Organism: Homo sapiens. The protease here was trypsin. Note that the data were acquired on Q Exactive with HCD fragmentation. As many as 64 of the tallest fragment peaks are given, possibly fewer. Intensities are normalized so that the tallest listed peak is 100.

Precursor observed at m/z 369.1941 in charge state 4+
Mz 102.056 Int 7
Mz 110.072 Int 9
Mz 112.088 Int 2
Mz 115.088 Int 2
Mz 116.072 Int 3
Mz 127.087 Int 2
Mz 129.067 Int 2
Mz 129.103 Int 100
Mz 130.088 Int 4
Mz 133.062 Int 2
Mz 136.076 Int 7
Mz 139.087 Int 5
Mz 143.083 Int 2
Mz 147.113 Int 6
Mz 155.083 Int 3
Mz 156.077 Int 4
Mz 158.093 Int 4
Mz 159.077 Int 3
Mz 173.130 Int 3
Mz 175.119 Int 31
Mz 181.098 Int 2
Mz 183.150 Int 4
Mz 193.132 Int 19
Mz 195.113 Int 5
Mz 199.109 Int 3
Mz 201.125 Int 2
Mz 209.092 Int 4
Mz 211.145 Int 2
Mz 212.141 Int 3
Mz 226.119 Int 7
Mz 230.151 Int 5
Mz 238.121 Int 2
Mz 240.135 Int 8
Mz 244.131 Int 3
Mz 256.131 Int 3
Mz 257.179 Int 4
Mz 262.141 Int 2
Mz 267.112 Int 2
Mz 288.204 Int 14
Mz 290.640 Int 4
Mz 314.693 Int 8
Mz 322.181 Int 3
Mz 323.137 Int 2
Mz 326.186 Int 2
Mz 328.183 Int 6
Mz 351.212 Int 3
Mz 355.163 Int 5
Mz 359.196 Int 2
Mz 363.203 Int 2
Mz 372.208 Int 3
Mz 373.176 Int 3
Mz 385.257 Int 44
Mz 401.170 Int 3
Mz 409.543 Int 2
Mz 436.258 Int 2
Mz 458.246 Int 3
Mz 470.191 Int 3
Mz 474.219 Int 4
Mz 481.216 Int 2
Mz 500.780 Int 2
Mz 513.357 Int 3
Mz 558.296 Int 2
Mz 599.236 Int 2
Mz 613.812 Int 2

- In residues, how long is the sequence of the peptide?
  12 residues.

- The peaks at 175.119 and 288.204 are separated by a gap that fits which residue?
  The residue mass of leucine or isoleucine (L/I) is 113.084, which matches the gap of 113.085.

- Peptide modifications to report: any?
  Negative.

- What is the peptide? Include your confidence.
  * TKEDEKDDKPIR 0.99

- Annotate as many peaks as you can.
  102.056,immonium E
112.088,immonium R-NH3
158.093,y1-NH3
175.119,y1
193.132,y3(2+)
212.141,b2-H2O
230.151,b2
257.179,y4(2+)
288.204,y2
314.693,y5(2+)
355.163,internal-KED-H2O
359.196,b3
363.203,y6-H2O(2+)
372.208,y6(2+)
373.176,internal-KED
385.257,y3
436.258,y7(2+)
458.246,y11(3+)
474.219,b4
481.216,b8(2+)
500.780,y8(2+)
513.357,y4
558.296,y9(2+)
613.812,y10-H2O(2+)